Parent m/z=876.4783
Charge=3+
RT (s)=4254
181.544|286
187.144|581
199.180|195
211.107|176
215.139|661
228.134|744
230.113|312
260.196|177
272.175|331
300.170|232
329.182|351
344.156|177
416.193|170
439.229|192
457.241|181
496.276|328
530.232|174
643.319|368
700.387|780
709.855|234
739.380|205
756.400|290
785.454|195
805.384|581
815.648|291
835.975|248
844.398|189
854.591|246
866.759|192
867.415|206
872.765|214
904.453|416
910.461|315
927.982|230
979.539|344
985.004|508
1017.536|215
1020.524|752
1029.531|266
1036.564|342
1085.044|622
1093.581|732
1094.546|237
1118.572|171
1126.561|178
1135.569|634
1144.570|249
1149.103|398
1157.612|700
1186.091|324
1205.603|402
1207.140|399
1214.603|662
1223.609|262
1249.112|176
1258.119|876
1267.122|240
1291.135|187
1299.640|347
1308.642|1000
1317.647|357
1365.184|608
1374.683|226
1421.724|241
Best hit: TLVQNNC(pam)LTRPNIYLIPDIDLK, probability 0.40
Observed mass: 2626.413 Da
Peak identities:
260.196,y2
700.387,y6
785.454,y13 2+
835.975,y14 2+
979.539,y16 2+
1036.564,y17 2+
1093.581,y18 2+
1157.612,y19 2+
1207.140,y20 2+
215.139,b2
844.398,b7
1149.103,y19-NH3 2+
187.144,a2

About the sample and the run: Sample: Homo sapiens. Sample conditions: strain: JVM2; material: nuclear protein extract; genotype: BioID2-SOX11 fusion; treatment: doxycycline 0.1 ug/mL and biotin 50 uM; time: 24 h; extract: streptavidin pull-down of biotinylated proteins. The proteins were cleaved with trypsin. Note that the data were acquired on Orbitrap Fusion Lumos with HCD fragmentation.